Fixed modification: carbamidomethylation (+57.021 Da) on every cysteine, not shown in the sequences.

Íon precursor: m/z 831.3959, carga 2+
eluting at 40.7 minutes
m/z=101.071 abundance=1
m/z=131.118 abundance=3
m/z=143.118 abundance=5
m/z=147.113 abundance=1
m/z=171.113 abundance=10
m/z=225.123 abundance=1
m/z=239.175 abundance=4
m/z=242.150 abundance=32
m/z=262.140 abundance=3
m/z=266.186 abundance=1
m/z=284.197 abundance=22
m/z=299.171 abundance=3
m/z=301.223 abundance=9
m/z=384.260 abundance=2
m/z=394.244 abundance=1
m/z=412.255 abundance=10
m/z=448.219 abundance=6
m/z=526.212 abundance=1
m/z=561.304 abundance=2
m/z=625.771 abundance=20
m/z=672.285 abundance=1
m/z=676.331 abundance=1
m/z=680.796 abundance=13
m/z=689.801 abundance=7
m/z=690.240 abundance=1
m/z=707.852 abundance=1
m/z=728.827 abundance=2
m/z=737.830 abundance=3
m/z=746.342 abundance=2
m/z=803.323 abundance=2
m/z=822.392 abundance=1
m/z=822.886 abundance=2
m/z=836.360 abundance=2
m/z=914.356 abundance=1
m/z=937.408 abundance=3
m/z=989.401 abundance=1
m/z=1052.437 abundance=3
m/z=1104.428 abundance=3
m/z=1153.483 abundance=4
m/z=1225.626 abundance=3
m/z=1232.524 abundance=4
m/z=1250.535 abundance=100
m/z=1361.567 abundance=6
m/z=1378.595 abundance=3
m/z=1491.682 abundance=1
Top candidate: GILQPTDTCDIWDK
ID confidence: 99%
Other contenders: none in contention
Modifications: only the fixed ones | Chemical formula: C72H112N18O25S | Theoretical neutral mass: 1660.7767 Da | Share of listed intensity explained: 89% | Neutral mass: 1660.777 Da
Marked peaks: 147.113 y(1)+, 262.140 y(2)+, 448.219 y(3)+, 561.304 y(4)+, 676.331 y(5)+, 836.360 y(6)+, 937.408 y(7)+, 1052.437 y(8)+, 1153.483 y(9)+, 1250.535 y(10)+, 625.771 y(10)++, 1378.595 y(11)+, 689.801 y(11)++, 1491.682 y(12)+, 746.342 y(12)++, 171.113 b(2)+, 284.197 b(3)+, 412.255 b(4)+, 1232.524 y(10)-H2O+, 1361.567 y(11)-NH3+, 680.796 y(11)-H2O++, 737.830 y(12)-NH3++, 266.186 b(3)-H2O+, 394.244 b(4)-H2O+, 143.118 a(2)+, 384.260 a(4)+, 822.392 parent-H2O++, 822.886 parent-NH3++, 242.150 int(LQ), 690.240 int(PTDTCD), 101.071 immonium Q

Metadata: Conditions of this sample: run type: standard. Ion dissociation was performed by HCD. The sample consists of synthetic peptides.